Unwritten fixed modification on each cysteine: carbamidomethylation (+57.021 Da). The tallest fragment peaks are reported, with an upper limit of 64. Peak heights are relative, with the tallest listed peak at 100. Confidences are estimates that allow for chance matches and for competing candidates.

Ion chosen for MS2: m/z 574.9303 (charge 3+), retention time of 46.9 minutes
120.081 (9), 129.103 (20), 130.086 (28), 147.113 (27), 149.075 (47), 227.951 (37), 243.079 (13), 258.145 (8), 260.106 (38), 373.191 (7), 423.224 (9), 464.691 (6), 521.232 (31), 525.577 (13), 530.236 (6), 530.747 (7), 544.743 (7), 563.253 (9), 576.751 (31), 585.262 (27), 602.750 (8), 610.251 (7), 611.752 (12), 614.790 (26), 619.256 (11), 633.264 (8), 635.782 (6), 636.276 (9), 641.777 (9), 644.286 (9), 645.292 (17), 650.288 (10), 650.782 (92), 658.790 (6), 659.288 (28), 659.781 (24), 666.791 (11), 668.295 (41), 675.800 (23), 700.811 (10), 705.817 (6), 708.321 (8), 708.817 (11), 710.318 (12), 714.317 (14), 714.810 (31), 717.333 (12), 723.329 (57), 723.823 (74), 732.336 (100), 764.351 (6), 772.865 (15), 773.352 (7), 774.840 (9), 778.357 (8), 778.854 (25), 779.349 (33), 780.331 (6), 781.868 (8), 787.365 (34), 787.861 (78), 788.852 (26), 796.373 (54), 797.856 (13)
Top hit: MQLINLSYSPDFEK plus a calcium ion in place of two protons (+37.947 Da), site not determined (0.40); something unlisted (0.60)
Peak labels:
mz,ion
120.08,immonium F
129.10,y1-H2O
130.09,y1-NH3
147.11,y1
243.08,b2-NH3
258.15,y2-H2O
260.11,b2
373.19,b3
423.22,y3
610.25,y10-H2O 2+
619.26,y10 2+
666.79,y11-H2O 2+
675.80,y11 2+
723.33,y12-H2O 2+
723.82,y12-NH3 2+
732.34,y12 2+
787.37,y13-H2O 2+
787.86,y13-NH3 2+
796.37,y13 2+

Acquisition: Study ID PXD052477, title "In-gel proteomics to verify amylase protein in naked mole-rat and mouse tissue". Species listed for the study: Mus musculus and Heterocephalus glaber. Proteins were cut into peptides with trypsin. MS instrument: Orbitrap Exploris 480 | fragmentation: HCD.